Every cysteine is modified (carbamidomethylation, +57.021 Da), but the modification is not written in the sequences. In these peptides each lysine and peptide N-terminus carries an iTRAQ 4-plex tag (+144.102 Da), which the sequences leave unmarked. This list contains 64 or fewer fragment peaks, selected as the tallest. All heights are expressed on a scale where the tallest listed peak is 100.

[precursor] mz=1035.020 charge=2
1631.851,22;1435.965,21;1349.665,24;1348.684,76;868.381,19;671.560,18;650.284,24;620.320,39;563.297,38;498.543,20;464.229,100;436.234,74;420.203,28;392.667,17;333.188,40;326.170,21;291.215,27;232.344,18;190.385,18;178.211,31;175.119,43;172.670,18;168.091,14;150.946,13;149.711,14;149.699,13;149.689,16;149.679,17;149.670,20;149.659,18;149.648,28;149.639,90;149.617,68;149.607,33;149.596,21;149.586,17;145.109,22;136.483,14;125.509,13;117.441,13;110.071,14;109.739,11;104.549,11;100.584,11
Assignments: 145.109 tag ion; 175.119 y1+; 326.170 int. PEV; 333.188 b2+; 436.234 a3+; 464.229 b3+; 563.297 b4+; 620.320 b5+
Best candidate: STMVGTPYWMAPEVVTR [90%]
Calculated monoisotopic mass: 2068.0244 Da; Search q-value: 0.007; Neutral mass: 2068.025 Da; Residues the ladder does not order: S1-T2, T6-T16

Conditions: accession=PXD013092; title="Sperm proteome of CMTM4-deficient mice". Organism of origin: Mus musculus. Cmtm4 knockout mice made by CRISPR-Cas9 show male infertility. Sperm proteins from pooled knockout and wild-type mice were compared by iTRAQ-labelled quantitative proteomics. The digestion used trypsin. The instrument used was Q Exactive.